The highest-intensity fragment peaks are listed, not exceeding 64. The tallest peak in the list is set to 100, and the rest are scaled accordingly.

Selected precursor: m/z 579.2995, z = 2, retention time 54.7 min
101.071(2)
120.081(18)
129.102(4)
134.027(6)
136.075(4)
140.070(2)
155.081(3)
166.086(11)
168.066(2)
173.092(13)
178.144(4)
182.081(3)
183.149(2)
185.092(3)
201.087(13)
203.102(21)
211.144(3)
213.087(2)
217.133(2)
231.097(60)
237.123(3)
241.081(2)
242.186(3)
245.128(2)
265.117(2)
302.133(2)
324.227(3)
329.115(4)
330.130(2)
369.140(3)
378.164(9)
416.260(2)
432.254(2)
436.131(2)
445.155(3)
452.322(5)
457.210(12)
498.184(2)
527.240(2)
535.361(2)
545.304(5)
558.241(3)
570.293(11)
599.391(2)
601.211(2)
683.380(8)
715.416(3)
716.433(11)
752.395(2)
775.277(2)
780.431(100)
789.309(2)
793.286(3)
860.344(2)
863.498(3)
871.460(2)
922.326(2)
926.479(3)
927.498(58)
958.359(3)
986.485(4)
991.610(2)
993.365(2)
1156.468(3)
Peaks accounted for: 182.081 y(1), 329.115 y(2), 457.210 y(3), 570.293 y(4), 683.380 y(5), 780.431 y(6), 927.498 y(7), 231.097 b(2), 378.164 b(3), 265.117 y(2)-CH4SO, 716.433 y(6)-CH4SO, 863.498 y(7)-CH4SO, 213.087 b(2)-H2O, 203.102 a(2), 183.149 PI-CO internal, 211.144 PI internal, 217.133 FP-CO internal, 242.186 IK internal, 245.128 FP internal, 324.227 PII internal, 452.322 PIIK internal, 120.081 immonium F, 136.075 immonium Y
First choice: TEFPIIKM(ox)Y
Probability: 99%
Elemental formula: C55H84N10O15S
Calculated monoisotopic mass: 1156.5838 Da
Mass error: +0.5 ppm
Matched intensity: 72%
Bond coverage: 7 of 8
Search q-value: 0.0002
Species: Homo sapiens

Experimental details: Derived from Homo sapiens. Conditions of this sample: strain: C8166; material: T cell line cells; treatment: HIV-1 IIIB infection; extract: HLA class I-bound peptides (W6/32 immunoprecipitation). The workflow contained no protease digestion step. Spectrometer: Orbitrap Fusion Lumos.